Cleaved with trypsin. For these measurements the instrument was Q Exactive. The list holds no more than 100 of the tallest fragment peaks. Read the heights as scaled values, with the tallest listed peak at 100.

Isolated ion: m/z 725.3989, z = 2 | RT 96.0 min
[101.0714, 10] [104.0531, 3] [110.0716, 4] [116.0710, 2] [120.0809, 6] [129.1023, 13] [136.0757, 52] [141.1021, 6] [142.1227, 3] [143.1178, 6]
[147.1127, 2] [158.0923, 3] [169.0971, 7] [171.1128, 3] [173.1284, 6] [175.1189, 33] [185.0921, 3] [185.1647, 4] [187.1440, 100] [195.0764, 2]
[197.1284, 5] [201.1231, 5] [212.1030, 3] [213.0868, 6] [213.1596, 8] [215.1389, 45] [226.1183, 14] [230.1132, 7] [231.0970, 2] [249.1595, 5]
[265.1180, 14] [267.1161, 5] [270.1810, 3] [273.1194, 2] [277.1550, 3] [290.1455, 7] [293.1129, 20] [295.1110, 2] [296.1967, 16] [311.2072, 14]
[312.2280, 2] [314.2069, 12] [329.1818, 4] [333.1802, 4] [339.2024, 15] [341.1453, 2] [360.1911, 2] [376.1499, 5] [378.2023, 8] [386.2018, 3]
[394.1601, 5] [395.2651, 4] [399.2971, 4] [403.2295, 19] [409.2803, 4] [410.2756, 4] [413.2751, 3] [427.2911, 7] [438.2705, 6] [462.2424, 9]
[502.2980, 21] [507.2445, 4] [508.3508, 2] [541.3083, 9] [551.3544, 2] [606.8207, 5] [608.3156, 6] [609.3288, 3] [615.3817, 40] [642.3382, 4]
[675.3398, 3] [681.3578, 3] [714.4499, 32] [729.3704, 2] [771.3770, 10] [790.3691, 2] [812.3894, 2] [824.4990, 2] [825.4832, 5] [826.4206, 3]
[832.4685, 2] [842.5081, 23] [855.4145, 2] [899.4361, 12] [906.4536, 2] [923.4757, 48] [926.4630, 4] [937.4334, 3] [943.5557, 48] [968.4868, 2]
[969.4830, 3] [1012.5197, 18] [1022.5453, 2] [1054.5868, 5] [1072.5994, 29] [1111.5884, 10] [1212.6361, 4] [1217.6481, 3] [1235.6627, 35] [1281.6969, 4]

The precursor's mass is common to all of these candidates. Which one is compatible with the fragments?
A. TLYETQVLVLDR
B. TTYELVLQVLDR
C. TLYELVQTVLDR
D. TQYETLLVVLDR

Choice A, TLYETQVLVLDR.

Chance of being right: 99%
Marked peaks: 187.1440 a2; 136.0757 imm Y; 943.5557 y8; 215.1389 b2; 615.3817 y5; 1235.6627 y10; 175.1189 y1; 714.4499 y6; 1072.5994 y9; 842.5081 y7; 502.2980 y4; 293.1129 internal YE; 403.2295 y3; 265.1180 internal YE-CO; 101.0714 imm Q; 213.1596 internal VL; 378.2023 b3; 290.1455 y2; 230.1132 internal TQ; 213.0868 internal ET-H2O; 1054.5868 y9-H2O; 394.1601 internal YET; 376.1499 internal YET-H2O; 197.1284 b2-H2O; 249.1595 internal LY-CO; 825.4832 y7-NH3; 185.1647 internal VL-CO; 329.1818 internal TQV; 507.2445 b4; 212.1030 internal TQ-H2O; 277.1550 internal LY; 386.2018 y3-NH3; 609.3288 y10-H2O++; 1217.6481 y10-H2O; 158.0923 y1-NH3; 360.1911 b3-H2O; 273.1194 y2-NH3; 312.2280 internal VLV; 824.4990 y7-H2O; 231.0970 internal ET